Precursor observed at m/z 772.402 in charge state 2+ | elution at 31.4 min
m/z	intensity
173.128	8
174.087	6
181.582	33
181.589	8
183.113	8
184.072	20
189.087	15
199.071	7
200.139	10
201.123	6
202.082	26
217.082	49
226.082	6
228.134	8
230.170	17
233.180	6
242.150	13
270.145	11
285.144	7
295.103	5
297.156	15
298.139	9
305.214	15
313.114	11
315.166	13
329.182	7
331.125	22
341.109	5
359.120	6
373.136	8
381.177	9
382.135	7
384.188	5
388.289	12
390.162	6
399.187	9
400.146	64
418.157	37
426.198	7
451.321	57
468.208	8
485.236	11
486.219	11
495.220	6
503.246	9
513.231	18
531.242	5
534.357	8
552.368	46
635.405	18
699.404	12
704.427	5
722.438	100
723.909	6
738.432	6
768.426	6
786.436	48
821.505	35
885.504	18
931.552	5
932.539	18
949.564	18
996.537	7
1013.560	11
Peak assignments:
451.321,y1 +K[TMTpro]
552.368,y2 +T
699.404,y3 +M[Oxidation]
786.436,y4 +S
885.504,y5 +V
1013.560,y6 +Q
217.082,b2 +SE
331.125,b3 +N
418.157,b4 +S
531.242,b5 +I
534.357,y2-H2O
635.405,y3-CH4SO
722.438,y4-CH4SO
768.426,y4-H2O
821.505,y5-CH4SO
949.564,y6-CH4SO
996.537,y6-NH3
199.071,b2-H2O
313.114,b3-H2O
400.146,b4-H2O
513.231,b5-H2O
189.087,a2
390.162,a4
503.246,a5
173.128,SI-CO internal
174.087,NS-CO internal
183.113,SI-H2O internal
184.072,NS-H2O internal
200.139,QV-CO internal
201.123,SI internal
202.082,NS internal
228.134,QV internal
242.150,IQ internal
297.156,NSI-H2O internal
315.166,NSI internal
329.182,SIQ internal
305.214,cleaved tag
Possible sequences:
1) SENSIQVSM[Oxidation]TK[TMTpro], probability 99%
Modifications: oxidation on M9 and a TMTpro tag on K11; Calculated monoisotopic mass: 1542.7884 Da; Matched intensity: 76%; Cleavages seen: 9 of 10; Order taken from the database: S1-E2

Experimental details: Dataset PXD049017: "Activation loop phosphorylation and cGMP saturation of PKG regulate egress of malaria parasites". Sample from Plasmodium falciparum 3D7. Experimental condition: strain: 3D7; material: schizonts; treatment: compound 2 for 2 h then washout for 15 min; extract: phosphopeptides (SMOAC TiO2 and Fe-NTA), high pH reversed-phase fraction; tmt mix: PKG-GFP control, pkg T695A and pkg T695E lines (rapamycin treated), 3 biological x 2 technical replicates; fraction: 4. Protease used: trypsin. Which instrument and fragmentation? Orbitrap Eclipse and HCD.